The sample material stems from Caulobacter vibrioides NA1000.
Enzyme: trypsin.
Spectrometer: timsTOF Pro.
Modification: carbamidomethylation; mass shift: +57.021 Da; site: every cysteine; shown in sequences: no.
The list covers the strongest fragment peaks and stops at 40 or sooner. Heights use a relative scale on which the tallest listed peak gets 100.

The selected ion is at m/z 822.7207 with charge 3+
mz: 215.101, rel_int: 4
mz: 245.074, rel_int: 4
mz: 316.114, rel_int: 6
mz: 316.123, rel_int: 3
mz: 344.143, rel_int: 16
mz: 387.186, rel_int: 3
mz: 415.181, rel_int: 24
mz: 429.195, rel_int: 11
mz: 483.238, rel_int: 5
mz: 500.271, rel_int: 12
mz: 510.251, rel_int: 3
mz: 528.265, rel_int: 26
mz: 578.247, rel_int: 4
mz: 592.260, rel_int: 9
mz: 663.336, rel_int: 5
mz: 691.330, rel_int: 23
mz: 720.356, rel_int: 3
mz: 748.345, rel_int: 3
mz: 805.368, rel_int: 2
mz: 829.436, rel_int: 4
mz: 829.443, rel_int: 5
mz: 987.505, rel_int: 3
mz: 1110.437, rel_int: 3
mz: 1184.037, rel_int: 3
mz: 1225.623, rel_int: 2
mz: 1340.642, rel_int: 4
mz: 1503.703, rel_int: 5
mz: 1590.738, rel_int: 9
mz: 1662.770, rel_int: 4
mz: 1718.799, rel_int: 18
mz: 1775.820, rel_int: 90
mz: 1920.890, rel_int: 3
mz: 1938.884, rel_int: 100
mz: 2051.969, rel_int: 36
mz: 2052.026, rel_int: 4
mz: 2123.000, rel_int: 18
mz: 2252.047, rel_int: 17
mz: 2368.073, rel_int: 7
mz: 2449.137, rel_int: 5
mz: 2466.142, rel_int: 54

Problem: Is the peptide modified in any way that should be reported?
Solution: No modifications to list.

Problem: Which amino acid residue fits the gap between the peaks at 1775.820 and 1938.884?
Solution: A gap of 163.064 fits tyrosine (Y), residue mass 163.063.

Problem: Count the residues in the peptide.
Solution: It contains 23 residues.

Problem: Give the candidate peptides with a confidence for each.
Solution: VDEALYGGASYDTHGTPLTDEVR [confident]

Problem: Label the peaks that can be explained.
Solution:
  829.443 y7
  987.505 y9
  1225.623 y11
  1340.642 y12
  1503.703 y13
  1590.738 y14
  1718.799 y16
  1775.820 y17
  1938.884 y18
  2051.969 y19
  2123.000 y20
  2252.047 y21
  1184.037 y22++
  215.101 b2
  344.143 b3
  415.181 b4
  528.265 b5
  691.330 b6
  748.345 b7
  805.368 b8
  1920.890 y18-H2O
  510.251 b5-H2O
  387.186 a4
  500.271 a5
  663.336 a6
  720.356 a7
  2466.142 prec
  316.114 internal-DEA
  429.195 internal-DEAL

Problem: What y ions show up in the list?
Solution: y7, y9, y11, y12, y13, y14, y16, y17, y18, y19, y20, y21 and y22.